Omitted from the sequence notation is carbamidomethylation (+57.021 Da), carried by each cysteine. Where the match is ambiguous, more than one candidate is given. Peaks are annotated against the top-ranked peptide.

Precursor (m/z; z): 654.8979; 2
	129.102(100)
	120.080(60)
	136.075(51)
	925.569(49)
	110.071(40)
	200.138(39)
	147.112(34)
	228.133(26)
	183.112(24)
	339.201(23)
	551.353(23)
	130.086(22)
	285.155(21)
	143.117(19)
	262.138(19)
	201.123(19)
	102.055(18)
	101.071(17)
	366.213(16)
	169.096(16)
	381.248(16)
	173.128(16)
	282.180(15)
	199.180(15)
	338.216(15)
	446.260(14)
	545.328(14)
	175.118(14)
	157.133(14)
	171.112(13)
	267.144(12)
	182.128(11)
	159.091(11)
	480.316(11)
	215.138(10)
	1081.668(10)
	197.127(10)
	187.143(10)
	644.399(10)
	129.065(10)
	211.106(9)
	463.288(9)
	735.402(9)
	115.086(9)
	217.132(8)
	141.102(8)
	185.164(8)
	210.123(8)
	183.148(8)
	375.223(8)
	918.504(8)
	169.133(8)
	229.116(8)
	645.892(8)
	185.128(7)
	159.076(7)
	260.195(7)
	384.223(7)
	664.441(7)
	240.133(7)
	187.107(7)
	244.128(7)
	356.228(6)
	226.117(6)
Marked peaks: {"a1": 101.071, "y1-H2O": 129.102, "y1-NH3": 130.086, "y1": 147.112, "a2": 200.138, "b2-H2O": 210.123, "b2-NH3": 211.106, "b2": 228.133, "y2-H2O": 244.128, "y2": 262.138, "b3-H2O": 267.144, "internal-PAI": 282.180, "b3": 285.155, "a4": 356.228, "b4-H2O": 366.213, "y3": 375.223, "internal-VPAI": 381.248, "b4": 384.223, "y4": 446.260, "y9 2+": 463.288, "internal-PAIVV": 480.316, "y5": 545.328, "internal-PAIVVA": 551.353, "y6": 644.399, "parent-H2O 2+": 645.892, "y9": 925.569}
Peptide matches:
* QVGVPAIVVALN(+0.98)K (99%)
Calculated monoisotopic mass: 1307.7813 Da | Bonds covered: 9 of 12 | Precursor neutral mass: 1307.781 Da | Order not shown by the fragments: Q1-V2, P5-I7

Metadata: Conditions of this sample: organism: Homo sapiens; material: dental calculus (archaeological). Enzyme used for proteolysis: trypsin. Instrument: Q Exactive Plus (fragmentation by HCD).